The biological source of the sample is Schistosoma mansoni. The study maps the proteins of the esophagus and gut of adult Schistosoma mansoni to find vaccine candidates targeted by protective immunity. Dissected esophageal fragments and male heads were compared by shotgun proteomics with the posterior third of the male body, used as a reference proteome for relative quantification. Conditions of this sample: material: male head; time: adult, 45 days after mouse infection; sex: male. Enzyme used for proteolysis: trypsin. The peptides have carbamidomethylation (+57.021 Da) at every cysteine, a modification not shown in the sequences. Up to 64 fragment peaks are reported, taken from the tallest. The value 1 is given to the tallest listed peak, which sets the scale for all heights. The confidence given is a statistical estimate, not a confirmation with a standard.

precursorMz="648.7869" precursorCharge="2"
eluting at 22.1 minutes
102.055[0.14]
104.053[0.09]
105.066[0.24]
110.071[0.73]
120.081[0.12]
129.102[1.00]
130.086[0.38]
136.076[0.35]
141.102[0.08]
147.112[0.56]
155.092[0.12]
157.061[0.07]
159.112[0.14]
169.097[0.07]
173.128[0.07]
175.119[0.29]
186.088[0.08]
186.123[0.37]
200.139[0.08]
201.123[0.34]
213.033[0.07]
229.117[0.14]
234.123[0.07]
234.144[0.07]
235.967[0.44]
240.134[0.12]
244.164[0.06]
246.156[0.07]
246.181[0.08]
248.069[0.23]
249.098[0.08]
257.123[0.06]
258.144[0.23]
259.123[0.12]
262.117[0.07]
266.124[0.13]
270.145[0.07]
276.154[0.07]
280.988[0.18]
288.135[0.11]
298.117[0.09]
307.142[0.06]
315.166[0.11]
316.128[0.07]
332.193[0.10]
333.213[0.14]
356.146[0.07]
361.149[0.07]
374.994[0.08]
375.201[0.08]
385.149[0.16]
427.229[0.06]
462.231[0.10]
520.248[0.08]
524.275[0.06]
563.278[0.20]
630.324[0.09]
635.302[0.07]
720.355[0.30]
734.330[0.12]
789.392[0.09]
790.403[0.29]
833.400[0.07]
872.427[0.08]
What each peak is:
129.102	y1-H2O
110.071	imm(H)
147.112	y1
130.086	y1-NH3
258.144	y2-H2O
248.069	b2
102.055	imm(E)
120.081	imm(F)
104.053	imm(M)
789.392	y6
872.427	y7-CH4SO
276.154	y2
635.302	y5-NH3
361.149	b3
524.275	y4
Peptide call: SCLM(+15.99)HQFTEK [99%]
Modified residues: oxidation on M4 | Theoretical neutral mass: 1295.5638 Da | Precursor mass error: -3.5 ppm | Backbone bonds with an ion: 6 of 9 | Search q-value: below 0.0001 | Protein: Ras-related protein Rab-14 (C4PY91) | Location: 26-35 | Taxon: Schistosoma mansoni | Neutral mass: 1295.559 Da | Order taken from the database: S1-C2, H5-Q6, F7-T8